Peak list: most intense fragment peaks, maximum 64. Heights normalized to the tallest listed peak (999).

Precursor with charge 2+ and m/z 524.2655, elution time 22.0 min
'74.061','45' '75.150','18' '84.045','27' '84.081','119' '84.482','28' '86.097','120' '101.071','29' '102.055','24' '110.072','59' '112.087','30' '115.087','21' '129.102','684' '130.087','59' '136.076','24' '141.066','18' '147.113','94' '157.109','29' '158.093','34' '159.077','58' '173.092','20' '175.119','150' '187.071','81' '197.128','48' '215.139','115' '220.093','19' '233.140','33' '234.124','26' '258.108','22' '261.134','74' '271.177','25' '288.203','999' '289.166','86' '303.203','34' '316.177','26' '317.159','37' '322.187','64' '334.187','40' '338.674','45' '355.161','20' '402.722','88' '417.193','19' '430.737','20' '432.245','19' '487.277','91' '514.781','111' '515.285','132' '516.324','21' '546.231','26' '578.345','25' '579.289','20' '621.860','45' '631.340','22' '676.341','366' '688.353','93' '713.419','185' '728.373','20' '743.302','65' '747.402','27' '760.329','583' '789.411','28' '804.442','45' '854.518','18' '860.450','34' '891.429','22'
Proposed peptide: RMEEVDIR
Est. probability: 0.99
Lower-ranked matches: none
Calculated mass: 1046.5179 Da | Precursor error: -1.4 ppm | Explained intensity: 39% | Bond coverage: 5 of 7 | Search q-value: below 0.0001 | Measured neutral mass: 1046.516 Da | Residues the ladder does not order: M2-E3, V5-D6
Ions assigned: 288.20 y_2+, 760.33 b_6+, 175.12 y_1+, 86.10 imm(L/I), 743.30 b_6-NH3+, 158.09 y_1-NH3+, 112.09 imm(R-NH3), 157.11 y_1-H2O+, 84.05 imm(E-H2O), 316.18 y_5++, 546.23 b_4+, 271.18 y_2-NH3+, 102.06 imm(E), 891.43 y_7+, 631.34 y_5+, 417.19 b_3+

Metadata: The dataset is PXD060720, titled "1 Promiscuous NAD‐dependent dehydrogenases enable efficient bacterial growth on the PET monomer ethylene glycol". Origin (species): Paracoccus denitrificans SD1. Conditions of this sample: material: cells. Proteins were proteolysed with trypsin. Fragmentation was carried out by HCD, with Orbitrap Exploris 480 as the instrument.